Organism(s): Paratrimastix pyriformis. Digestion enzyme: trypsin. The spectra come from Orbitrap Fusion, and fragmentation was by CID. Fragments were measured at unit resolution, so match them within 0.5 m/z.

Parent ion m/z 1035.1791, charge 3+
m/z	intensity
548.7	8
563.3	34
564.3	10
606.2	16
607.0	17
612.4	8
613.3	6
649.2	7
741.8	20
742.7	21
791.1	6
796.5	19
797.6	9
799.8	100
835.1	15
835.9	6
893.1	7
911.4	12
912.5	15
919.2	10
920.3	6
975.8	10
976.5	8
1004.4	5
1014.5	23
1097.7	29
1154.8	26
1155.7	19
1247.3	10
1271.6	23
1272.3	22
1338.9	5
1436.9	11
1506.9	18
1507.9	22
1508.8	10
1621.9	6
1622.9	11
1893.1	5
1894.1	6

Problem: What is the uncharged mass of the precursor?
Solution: 3102.515 Da, where the mass equals 3 times (m/z − 1.00728).

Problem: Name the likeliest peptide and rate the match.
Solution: (tmt)-AFDFRDDDGVDDAPALGADDALPVIAGR - very high, 99%

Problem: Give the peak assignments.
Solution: 548.7 = b7(2+), 563.3 = b3, 564.3 = b3 M+1, 606.2 = b8(2+), 612.4 = y6, 741.8 = b11(2+), 796.5 = y8, 797.6 = y8 M+1, 799.8 = b12(2+), 835.1 = b13(2+), 911.4 = y9, 975.8 = b16(2+), 1097.7 = y11, 1154.8 = y12 or b20(2+), 1271.6 = y25(2+), 1338.9 = y14, 1436.9 = b26(2+), 1506.9 = y16, 1621.9 = y17, 1893.1 = y20, 1894.1 = y20 M+1

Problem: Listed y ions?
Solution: y6, y8, y9, y11, y14, y16, y17, y20 and y25.

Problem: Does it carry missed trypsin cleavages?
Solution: Missed sites: 1, after R5.

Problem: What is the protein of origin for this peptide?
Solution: CEP76/DRC7 peptidase-like domain-containing protein (PAPYR_9500, A0ABQ8UD07), residues 116 to 143.

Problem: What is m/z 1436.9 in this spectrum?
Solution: m/z 1436.9 is assigned as b26(2+), that is, the first 26 residues (AFDFRDDDGVDDAPALGADDALPVIA), charge 2+.